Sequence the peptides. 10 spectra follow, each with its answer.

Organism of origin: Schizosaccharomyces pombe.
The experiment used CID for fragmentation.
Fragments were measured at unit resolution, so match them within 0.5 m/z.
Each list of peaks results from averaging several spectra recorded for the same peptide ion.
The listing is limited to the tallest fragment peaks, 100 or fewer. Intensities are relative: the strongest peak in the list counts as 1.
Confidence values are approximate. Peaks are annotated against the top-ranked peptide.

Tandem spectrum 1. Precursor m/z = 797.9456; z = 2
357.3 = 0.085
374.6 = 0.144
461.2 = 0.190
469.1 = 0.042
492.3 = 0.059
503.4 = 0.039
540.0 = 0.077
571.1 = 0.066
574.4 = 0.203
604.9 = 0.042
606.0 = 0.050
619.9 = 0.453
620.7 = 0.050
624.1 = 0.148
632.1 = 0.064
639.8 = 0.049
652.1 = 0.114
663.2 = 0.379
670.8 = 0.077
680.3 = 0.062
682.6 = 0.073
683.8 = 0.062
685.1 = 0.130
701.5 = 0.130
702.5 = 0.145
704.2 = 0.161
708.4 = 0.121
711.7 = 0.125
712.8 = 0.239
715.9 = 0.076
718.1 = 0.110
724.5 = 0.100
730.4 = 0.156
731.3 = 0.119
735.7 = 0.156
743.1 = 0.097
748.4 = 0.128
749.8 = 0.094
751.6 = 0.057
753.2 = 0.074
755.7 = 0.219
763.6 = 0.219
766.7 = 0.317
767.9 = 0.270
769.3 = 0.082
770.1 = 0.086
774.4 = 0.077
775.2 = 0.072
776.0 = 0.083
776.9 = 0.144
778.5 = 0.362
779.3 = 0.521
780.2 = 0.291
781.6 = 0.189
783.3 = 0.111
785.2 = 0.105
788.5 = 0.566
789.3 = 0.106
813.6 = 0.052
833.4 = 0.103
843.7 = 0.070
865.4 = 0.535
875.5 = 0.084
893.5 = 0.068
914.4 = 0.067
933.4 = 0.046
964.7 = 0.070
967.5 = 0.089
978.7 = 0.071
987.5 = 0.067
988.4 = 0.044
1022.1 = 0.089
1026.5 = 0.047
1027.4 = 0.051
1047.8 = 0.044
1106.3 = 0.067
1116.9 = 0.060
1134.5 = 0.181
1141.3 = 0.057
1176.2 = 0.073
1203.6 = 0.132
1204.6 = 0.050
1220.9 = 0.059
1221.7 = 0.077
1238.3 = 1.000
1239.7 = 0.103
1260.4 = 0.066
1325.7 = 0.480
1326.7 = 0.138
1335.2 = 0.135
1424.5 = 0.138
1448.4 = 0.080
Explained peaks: 461.2 y4+, 574.4 y5+ +L, 702.5 y6+ +Q, 865.4 y7+ +Y, 978.7 y8+ +L, 1238.3 y10+ +PY, 619.9 y10++, 1325.7 y11+ +S, 663.2 y11++, 712.8 y12++ +V, 748.4 y13++ +A, 357.3 b4+, 730.4 b7+ +PYL, 893.5 b8+ +Y, 1134.5 b10+ +QL, 875.5 b8-H2O+, 1203.6 b11-H2O+, 788.5 precursor-H2O++, 1326.7 y11+ iso1
Interpretation: VAVSPYLYQLSNLK, 0.99
Molecular formula: C75H119N17O21
Taxon: Schizosaccharomyces pombe
Order not shown by the fragments: P5-Y6, S11-K14

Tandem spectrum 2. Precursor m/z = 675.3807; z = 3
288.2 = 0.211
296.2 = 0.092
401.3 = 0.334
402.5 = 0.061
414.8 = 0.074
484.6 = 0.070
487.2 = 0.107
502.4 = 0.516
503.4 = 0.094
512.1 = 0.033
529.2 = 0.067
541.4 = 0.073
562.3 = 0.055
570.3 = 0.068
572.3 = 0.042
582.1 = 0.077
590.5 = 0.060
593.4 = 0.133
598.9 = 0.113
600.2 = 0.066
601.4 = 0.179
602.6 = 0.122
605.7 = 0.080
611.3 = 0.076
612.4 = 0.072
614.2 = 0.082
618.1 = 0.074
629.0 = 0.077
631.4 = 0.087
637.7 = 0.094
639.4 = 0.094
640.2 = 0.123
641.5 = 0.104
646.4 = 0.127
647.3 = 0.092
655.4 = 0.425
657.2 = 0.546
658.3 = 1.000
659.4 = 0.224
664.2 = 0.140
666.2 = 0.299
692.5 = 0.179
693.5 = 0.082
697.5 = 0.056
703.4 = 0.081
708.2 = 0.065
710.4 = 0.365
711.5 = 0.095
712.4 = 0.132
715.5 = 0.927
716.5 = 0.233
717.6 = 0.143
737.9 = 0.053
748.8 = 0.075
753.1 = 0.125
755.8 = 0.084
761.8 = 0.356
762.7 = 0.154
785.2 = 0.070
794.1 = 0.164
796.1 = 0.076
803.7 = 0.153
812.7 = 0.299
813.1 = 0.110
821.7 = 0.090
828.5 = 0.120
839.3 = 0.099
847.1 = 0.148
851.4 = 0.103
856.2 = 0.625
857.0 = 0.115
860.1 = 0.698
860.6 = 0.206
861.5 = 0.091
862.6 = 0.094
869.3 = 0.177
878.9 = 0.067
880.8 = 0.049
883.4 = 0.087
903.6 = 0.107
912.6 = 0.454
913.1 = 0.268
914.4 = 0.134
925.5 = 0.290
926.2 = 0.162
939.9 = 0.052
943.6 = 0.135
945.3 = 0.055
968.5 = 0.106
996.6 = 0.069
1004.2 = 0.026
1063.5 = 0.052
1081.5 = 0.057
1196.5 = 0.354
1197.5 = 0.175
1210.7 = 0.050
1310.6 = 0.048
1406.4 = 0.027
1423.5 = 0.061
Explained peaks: 288.2 y2+ +LR, 401.3 y3+ +L, 502.4 y4+ +T, 601.4 y5+ +V, 715.5 y7+ +GG, 828.5 y8+ +I, 414.8 y8++, 943.6 y9+ +D, 856.2 y16++, 912.6 y17++ +I, 611.3 b6+, 710.4 b7+ +V, 839.3 b8+ +E, 968.5 b9+ +E, 1081.5 b10+ +I, 541.4 b10++, 1196.5 b11+ +D, 598.9 b11++, 655.4 b12++ +I, 712.4 b14++ +GG, 761.8 b15++ +V, 812.7 b16++ +T, 869.3 b17++ +L, 697.5 y7-H2O+, 847.1 y16-H2O++, 296.2 b3-H2O+, 646.4 b12-H2O++, 703.4 b14-H2O++, 753.1 b15-H2O++, 860.1 b17-H2O++, 593.4 y11++ or b6-H2O+, 658.3 y6+ or y12++, 925.5 b18++ or y9-H2O+, 503.4 y4+ iso1, 711.5 b7+ iso1, 716.5 y7+ iso1, 1197.5 b11+ iso1
Interpretation: VTIPEAVEEIDIGGVTLLR, 0.99
Molecular formula: C90H154N22O30
Taxon: Schizosaccharomyces pombe
Order not shown by the fragments: V1-T2, P4-A6, L18-R19

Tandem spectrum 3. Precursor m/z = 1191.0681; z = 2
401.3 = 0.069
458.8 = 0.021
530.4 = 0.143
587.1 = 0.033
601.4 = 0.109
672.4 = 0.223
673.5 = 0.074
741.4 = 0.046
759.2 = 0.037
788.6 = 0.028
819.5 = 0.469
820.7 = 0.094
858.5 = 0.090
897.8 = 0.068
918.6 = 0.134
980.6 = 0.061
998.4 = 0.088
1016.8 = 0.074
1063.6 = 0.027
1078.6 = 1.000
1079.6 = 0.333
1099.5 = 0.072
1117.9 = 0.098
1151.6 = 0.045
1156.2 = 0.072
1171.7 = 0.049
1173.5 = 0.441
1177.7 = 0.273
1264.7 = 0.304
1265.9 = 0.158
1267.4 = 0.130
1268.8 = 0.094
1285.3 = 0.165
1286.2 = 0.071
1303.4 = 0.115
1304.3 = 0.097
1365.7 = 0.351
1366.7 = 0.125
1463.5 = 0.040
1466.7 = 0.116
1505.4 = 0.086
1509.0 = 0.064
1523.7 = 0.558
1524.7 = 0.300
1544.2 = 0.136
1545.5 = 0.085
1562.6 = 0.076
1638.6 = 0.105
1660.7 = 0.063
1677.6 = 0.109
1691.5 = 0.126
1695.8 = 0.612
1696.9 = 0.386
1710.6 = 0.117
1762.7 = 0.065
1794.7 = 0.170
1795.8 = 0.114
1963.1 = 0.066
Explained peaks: 401.3 y3+ +LLR, 530.4 y4+ +E, 601.4 y5+ +A, 672.4 y6+ +A, 819.5 y7+ +F, 918.6 y8+ +V, 1078.6 y9+ +C[Carbamidomethyl], 1177.7 y10+ +V, 1264.7 y11+ +S, 1365.7 y12+ +T, 1466.7 y13+ +T, 1523.7 y14+ +G, 1638.6 y15+ +D, 1695.8 y16+ +G, 1794.7 y17+ +V, 587.1 b5+, 858.5 b8+ +VGD, 1303.4 b13+, 1463.5 b14+ +C[Carbamidomethyl], 1562.6 b15+ +V, 998.4 b10-H2O+, 1099.5 b11-H2O+, 1545.5 b15-NH3+, 1762.7 b17-H2O+, 673.5 y6+ iso1, 1079.6 y9+ iso1, 1304.3 b13+ iso1, 1366.7 y12+ iso1, 1524.7 y14+ iso1, 1696.9 y16+ iso1, 1795.8 y17+ iso1
Interpretation: VQDDEVGDGTTSVC[Carbamidomethyl]VFAAELLR, 0.99
Molecular formula: C100H161N27O38S
Taxon: Schizosaccharomyces pombe
Order not shown by the fragments: V1-E5, L20-R22

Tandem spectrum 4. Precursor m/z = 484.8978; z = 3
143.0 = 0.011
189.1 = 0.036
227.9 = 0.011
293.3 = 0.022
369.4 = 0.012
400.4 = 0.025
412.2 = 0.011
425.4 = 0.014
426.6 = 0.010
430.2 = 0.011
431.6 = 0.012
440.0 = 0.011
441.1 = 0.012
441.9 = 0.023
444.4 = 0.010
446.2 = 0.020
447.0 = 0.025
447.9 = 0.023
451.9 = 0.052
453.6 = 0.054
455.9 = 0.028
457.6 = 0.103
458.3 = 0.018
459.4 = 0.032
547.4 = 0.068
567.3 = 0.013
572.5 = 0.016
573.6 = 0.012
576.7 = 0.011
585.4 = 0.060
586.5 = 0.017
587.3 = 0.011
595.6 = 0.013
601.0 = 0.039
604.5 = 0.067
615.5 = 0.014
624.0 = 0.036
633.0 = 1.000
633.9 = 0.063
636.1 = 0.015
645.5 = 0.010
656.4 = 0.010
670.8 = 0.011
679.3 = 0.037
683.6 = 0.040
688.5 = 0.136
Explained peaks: 585.4 y5+, 293.3 y5++, 400.4 y7++ +TL, 547.4 y9++ +FM[Oxidation], 604.5 y10++ +N, 633.0 y11++ +G, 683.6 y12++ +T, 189.1 b2+ +ST, 586.5 y5+ iso1
Interpretation: STGNFM[Oxidation]TLHEATK, 0.99
Molecular formula: C61H97N17O22S
Taxon: Schizosaccharomyces pombe
Order not shown by the fragments: F5-M6, T7-L8, H9-K13

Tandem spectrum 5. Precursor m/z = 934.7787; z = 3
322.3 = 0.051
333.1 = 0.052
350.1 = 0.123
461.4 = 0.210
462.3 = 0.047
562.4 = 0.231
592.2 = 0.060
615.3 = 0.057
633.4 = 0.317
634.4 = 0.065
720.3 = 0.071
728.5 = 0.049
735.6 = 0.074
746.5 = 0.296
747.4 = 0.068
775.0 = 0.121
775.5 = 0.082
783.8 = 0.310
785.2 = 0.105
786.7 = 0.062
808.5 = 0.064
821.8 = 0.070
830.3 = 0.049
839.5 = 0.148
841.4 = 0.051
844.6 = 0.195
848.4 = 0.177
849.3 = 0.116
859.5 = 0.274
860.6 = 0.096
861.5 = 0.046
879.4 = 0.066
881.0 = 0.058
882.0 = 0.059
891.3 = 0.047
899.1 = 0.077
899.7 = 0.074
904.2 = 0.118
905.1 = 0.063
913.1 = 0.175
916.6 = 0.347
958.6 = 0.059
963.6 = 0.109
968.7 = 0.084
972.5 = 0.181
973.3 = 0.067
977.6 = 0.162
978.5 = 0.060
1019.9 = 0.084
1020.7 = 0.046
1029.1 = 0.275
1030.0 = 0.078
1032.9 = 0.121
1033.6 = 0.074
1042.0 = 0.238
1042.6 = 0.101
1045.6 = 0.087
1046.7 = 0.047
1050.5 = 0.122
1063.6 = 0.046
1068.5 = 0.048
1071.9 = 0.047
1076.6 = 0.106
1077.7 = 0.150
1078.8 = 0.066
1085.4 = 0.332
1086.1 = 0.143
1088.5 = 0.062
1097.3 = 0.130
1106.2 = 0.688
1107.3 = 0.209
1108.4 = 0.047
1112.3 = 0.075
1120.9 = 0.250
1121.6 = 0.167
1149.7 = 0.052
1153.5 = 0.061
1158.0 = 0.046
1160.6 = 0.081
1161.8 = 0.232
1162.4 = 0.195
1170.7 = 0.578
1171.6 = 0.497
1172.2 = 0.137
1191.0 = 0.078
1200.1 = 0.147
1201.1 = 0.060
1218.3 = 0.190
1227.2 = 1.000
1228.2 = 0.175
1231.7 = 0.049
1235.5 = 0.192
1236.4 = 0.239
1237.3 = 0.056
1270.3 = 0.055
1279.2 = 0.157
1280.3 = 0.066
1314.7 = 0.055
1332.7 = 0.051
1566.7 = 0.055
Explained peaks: 461.4 y5+, 562.4 y6+ +T, 633.4 y7+ +A, 746.5 y8+ +L, 859.5 y9+ +I, 958.6 y10+ +V, 1045.6 y11+ +S, 1160.6 y12+ +D, 1231.7 y13+ +A, 1332.7 y14+ +T, 735.6 y15++ +H, 783.8 y16++ +P, 848.4 y17++ +E, 913.1 y18++ +E, 977.6 y19++ +E, 1042.0 y20++ +E, 1077.7 y21++ +A, 1106.2 y22++ +G, 1170.7 y23++ +E, 1227.2 y24++ +L, 350.1 b2+ +YW, 592.2 b4+ +LE, 720.3 b6+ +GA, 879.4 b15++, 972.5 b17++ +SV, 1029.1 b18++ +I, 1085.4 b19++ +L, 1120.9 b20++ +A, 1200.1 b22++ +TG, 1235.5 b23++ +A, 1279.2 b24++ +S, 615.3 y7-H2O+, 728.5 y8-H2O+, 839.5 y17-H2O++, 904.2 y18-H2O++, 968.7 y19-H2O++, 1097.3 y22-H2O++, 1161.8 y23-H2O++, 963.6 b17-H2O++, 1076.6 b19-H2O++, 322.3 a2+, 775.0 y16-H2O++ or y23-H2O+++, 462.3 y5+ iso1, 634.4 y7+ iso1, 747.4 y8+ iso1, 860.6 y9+ iso1, 1046.7 y11+ iso1
Interpretation: YWLEGAEEEEPHTADSVILATGASAR, 0.99
Molecular formula: C122H184N32O44
Taxon: Schizosaccharomyces pombe
Order not shown by the fragments: Y1-W2, A25-R26

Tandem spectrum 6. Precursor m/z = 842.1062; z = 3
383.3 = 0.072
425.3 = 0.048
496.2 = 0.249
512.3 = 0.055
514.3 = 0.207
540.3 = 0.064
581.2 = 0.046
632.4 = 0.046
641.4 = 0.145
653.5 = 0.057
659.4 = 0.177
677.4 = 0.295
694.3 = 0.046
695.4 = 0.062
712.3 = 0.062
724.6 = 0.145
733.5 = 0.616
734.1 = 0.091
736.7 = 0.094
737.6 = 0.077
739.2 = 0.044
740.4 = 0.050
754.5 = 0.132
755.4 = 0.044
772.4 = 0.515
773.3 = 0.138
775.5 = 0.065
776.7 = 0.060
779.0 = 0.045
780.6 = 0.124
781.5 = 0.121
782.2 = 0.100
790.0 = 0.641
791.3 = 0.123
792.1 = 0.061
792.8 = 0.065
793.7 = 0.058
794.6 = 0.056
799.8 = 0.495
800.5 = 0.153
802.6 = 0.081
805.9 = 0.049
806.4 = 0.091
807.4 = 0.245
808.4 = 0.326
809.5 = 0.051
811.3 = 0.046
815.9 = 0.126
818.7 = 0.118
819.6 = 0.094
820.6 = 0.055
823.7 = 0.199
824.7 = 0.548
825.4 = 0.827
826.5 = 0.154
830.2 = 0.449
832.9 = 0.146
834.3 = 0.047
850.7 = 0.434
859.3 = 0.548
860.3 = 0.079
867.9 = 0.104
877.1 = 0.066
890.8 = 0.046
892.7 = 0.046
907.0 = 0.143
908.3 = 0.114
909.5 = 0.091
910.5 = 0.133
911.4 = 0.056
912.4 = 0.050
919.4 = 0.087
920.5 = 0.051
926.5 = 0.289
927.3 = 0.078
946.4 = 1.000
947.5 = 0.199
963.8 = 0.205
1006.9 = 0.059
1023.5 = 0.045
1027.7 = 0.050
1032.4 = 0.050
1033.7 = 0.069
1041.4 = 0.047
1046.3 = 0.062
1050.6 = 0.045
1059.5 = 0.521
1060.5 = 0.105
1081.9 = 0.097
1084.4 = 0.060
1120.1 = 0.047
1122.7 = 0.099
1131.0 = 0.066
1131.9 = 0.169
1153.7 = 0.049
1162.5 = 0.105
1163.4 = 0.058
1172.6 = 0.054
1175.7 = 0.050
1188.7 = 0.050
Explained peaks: 425.3 y3+ +YSR, 772.4 y6+ +PYS, 859.3 y7+ +S, 946.4 y8+ +S, 1059.5 y9+ +I, 1172.6 y10+ +L, 799.8 y14++, 850.7 y15++ +T, 907.0 y16++ +L, 963.8 y17++ +L, 1027.7 y18++ +Q, 1120.1 y20++ +AN, 712.3 b7+, 825.4 b8+ +L, 926.5 b9+ +T, 1023.5 b10+ +P, 733.5 b14++, 790.0 b15++ +I, 807.4 b8-H2O+, 808.4 b8-NH3+, 724.6 b14-H2O++, 824.7 b16-H2O++, 867.9 b17-H2O++, 773.3 y6+ iso1, 809.5 b8-NH3+ iso1, 826.5 b8+ iso1, 860.3 y7+ iso1, 947.5 y8+ iso1, 1060.5 y9+ iso1
Interpretation: TALANQLLTPQSNLISSPYSYSR, 0.99
Molecular formula: C111H178N30O37
Taxon: Schizosaccharomyces pombe
Order not shown by the fragments: T1-L3, A4-N5, Q11-N13, P18-S20, Y21-R23

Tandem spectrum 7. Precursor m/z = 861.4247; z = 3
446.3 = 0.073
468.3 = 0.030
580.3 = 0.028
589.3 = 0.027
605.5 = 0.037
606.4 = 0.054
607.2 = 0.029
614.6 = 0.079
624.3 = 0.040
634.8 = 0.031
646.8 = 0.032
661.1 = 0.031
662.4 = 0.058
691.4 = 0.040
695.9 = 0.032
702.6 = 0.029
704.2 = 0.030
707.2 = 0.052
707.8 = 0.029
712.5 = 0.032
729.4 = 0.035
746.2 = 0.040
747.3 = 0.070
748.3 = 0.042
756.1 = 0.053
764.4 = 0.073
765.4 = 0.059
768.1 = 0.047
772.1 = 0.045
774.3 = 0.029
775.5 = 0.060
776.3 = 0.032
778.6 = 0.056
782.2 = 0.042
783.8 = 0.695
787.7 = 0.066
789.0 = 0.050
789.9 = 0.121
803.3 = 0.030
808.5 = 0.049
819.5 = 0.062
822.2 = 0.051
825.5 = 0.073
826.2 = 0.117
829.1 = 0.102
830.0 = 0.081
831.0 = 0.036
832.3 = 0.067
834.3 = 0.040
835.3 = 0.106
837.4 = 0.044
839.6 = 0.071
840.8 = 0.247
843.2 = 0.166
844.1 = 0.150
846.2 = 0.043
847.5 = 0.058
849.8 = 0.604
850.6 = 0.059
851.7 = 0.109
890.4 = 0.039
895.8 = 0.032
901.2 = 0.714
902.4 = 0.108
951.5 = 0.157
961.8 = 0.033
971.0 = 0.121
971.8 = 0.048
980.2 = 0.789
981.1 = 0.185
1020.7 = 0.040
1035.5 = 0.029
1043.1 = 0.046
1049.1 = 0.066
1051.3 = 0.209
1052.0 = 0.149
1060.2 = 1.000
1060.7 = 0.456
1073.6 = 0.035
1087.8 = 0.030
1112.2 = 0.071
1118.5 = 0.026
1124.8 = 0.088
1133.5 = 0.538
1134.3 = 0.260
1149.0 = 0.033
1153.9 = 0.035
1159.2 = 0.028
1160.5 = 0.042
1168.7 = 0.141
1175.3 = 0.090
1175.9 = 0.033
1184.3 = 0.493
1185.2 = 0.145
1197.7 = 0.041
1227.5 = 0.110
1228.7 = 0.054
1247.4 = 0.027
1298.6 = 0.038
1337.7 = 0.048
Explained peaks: 468.3 y4+, 662.4 y6+ +GH, 775.5 y7+ +L, 1227.5 y11+, 901.2 y16++, 951.5 y17++ +T, 980.2 y18++ +G, 1060.2 y19++ +C[Carbamidomethyl], 1133.5 y20++ +F, 1184.3 y21++ +T, 789.9 y21+++, 624.3 b5+, 971.0 y18-H2O++, 1051.3 y19-H2O++, 1124.8 y20-H2O++, 1175.3 y21-H2O++, 1228.7 y11+ iso1
Interpretation: TNTFC[Carbamidomethyl]GTPEYLAPELLLGHGYTK, 0.99
Molecular formula: C117H176N28O36S
Taxon: Schizosaccharomyces pombe
Order not shown by the fragments: T1-N2, P8-A12, P13-L16, G18-H19, G20-K23

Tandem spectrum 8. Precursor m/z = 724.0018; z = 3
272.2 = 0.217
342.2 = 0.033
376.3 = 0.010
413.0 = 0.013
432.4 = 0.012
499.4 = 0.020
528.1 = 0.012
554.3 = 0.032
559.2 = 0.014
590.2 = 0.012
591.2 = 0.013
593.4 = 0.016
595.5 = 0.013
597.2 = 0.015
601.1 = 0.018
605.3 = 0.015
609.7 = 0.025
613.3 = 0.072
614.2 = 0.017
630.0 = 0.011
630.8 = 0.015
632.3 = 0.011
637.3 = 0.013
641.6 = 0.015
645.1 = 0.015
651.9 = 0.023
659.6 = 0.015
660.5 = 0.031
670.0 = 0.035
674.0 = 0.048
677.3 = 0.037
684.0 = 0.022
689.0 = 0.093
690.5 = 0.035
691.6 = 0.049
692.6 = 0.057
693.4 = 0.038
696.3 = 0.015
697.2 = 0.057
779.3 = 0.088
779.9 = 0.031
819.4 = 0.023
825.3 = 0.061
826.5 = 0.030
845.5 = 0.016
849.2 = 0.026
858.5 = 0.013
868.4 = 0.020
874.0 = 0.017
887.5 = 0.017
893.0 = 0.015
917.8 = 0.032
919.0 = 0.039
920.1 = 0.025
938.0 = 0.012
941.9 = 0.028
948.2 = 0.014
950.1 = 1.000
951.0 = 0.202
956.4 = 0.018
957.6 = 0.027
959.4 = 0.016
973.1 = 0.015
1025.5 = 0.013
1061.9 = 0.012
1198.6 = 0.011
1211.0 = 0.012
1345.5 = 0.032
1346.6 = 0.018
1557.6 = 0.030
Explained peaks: 272.2 y2+ +PR, 613.3 y5+ +PED, 825.3 y7+ +PD, 692.6 y11++, 690.5 b6+, 1345.5 b11+, 1557.6 b13+ +PD, 779.3 b13++, 950.1 b16++ +PED, 609.7 y10-H2O++, 614.2 y5+ iso1, 1346.6 b11+ iso1
Interpretation: YPSSVRPFYTM[Oxidation]PDPEDPR, 0.90
Molecular formula: C97H140N24O31S
Taxon: Schizosaccharomyces pombe
Order not shown by the fragments: Y1-R6, F8-M11, P12-D13, P14-D16, P17-R18

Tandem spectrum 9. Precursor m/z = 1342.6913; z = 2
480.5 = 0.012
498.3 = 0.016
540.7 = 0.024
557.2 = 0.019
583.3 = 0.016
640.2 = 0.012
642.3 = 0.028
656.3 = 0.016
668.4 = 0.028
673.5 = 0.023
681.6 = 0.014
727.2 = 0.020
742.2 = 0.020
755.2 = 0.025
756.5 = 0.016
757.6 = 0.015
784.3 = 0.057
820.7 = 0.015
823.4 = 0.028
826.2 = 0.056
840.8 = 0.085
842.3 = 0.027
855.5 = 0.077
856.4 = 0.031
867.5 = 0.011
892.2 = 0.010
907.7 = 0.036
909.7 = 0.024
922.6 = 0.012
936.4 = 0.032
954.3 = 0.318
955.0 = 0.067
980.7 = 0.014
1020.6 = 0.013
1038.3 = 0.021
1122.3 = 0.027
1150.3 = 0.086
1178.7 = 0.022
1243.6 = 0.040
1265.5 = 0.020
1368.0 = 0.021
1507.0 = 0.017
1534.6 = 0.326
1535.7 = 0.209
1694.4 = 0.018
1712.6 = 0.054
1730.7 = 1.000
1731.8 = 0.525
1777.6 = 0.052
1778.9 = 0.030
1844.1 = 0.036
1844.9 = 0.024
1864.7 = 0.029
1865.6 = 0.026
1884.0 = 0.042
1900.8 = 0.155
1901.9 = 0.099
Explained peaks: 1265.5 y11+, 1534.6 y14+ +PAT, 1730.7 y16+ +PV, 1900.8 y18+ +GI, 1243.6 y24++, 784.3 b8+, 954.3 b10+ +GI, 1150.3 b12+ +PV, 1864.7 b20+, 1712.6 y16-H2O+, 823.4 b9-H2O+, 936.4 b10-H2O+, 1535.7 y14+ iso1, 1731.8 y16+ iso1, 1865.6 b20+ iso1, 1901.9 y18+ iso1
Interpretation: VVAQAAMLGIPVPATSTGLSFYDGYR, 0.90
Molecular formula: C122H190N30O36S
Taxon: Schizosaccharomyces pombe
Order not shown by the fragments: A3-L8, G9-I10, P11-V12, P13-T15, S16-S20, F21-R26

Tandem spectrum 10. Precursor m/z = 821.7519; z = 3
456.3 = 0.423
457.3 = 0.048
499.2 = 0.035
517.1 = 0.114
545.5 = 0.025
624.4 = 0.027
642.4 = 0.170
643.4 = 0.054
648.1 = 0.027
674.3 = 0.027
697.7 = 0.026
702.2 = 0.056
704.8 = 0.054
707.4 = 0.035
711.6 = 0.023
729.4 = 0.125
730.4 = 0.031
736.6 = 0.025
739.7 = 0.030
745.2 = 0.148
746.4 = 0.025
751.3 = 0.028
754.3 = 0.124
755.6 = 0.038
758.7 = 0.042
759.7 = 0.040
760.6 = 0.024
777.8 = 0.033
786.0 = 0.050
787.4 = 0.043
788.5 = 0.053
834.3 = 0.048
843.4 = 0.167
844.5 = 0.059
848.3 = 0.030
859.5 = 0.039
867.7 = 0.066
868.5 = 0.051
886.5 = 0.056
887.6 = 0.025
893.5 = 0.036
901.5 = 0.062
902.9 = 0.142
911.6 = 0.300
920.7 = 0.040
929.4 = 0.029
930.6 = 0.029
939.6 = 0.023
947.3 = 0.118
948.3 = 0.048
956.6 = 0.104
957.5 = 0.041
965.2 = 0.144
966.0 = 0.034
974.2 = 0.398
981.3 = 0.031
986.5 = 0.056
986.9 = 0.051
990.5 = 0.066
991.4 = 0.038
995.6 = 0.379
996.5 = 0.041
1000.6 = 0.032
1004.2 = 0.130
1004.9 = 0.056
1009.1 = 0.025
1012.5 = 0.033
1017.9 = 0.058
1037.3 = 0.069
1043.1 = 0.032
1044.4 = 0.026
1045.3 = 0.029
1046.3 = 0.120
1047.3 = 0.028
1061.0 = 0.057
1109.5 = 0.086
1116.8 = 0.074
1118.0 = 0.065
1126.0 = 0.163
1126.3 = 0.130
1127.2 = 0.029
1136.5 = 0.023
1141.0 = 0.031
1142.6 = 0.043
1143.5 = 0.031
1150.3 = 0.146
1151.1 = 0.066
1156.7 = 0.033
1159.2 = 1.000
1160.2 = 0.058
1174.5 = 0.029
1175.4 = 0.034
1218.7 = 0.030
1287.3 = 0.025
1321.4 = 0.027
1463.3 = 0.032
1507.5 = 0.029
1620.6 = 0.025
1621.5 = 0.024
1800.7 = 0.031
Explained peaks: 456.3 y4+, 642.4 y5+ +W, 729.4 y6+ +S, 843.4 y7+ +N, 956.6 y8+ +L, 1142.6 y10+ +DA, 974.2 y17++, 1046.3 y19++ +GS, 1126.0 y20++ +C[Carbamidomethyl], 517.1 b5+, 834.3 b8+ +PGY, 947.3 b9+ +I, 1174.5 b11+ +NL, 754.3 b14++ +M[Oxidation]DA, 911.6 b17++ +LNS, 1004.2 b18++ +W, 1109.5 b20++ +PL, 1159.2 b21++ +V, 624.4 y5-H2O+, 965.2 y17-H2O++, 499.2 b5-H2O+, 929.4 b9-H2O+, 745.2 b14-H2O++, 995.6 b18-H2O++, 1150.3 b21-H2O++, 902.9 b17-H2O++ or b17-NH3++, 457.3 y4+ iso1, 643.4 y5+ iso1, 730.4 y6+ iso1, 844.5 y7+ iso1, 948.3 b9+ iso1, 957.5 y8+ iso1, 1143.5 y10+ iso1
Interpretation: VLC[Carbamidomethyl]GSPGYINLM[Oxidation]DALNSWPLVK, 0.99
Molecular formula: C111H175N27O32S2
Taxon: Schizosaccharomyces pombe
Order not shown by the fragments: V1-L2, G4-S5, P6-Y8, N10-L11, D13-A14, P19-L20